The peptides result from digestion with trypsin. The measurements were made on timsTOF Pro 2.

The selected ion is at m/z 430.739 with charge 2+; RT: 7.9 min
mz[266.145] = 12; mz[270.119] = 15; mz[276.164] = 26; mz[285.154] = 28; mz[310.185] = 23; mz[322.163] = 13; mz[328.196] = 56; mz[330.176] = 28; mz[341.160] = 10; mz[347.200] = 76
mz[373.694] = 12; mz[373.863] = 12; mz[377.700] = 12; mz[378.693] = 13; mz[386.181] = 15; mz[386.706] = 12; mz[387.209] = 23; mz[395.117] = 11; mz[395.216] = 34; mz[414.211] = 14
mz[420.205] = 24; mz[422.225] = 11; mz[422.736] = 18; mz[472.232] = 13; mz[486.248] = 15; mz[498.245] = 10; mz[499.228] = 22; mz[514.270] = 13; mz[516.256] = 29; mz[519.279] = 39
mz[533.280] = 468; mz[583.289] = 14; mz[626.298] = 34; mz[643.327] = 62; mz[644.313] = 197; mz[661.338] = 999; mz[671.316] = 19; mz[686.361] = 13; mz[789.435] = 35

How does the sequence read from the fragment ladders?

Converting the precursor at m/z 430.739 (2+) to neutral mass gives 859.463 Da.

In the y series, reading runs from the C-terminus and begins at water plus a proton (19.018):
y2 276.164: +257.146 = a gap that fits E + K, or R + T (order open)
y3 347.200: +71.036 = A
y4 533.280: +186.080 = W
y5 661.338: +128.058 = Q
y6 789.435: +128.097 = K
Spacing between the final y ion and MH+: 71.04 = A

The b ladder begins at 1.007 (a proton) and is read from the N-terminus:
b 328.196: +327.189 = unidentified residues
b 514.270: +186.074 = W
b 686.361: +172.091 = a gap that fits A + T (order open)
From the final b ion to the full peptide (MH+, water subtracted): 156.10 = R

From b 686.361, y 276.164 and the neutral mass: 101.05 = T

The matched peptide reads AKQWATR and has a calculated mass of 859.466 Da.

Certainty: 0.99
Marked peaks: y2 276.164 | y3 347.200 | y4 533.280 | y5 661.338 | y6 789.435 | y6^2 395.216 | b3 328.196 | b4 514.270 | b6 686.361 | y3-NH3 330.176 | y4-NH3 516.256 | y5-H2O 643.327 | y5-NH3 644.313 | y5-H2O^2 322.163 | y6-NH3^2 386.706 | b3-H2O 310.185 | p-NH3^2 422.225 | internal QWA 386.181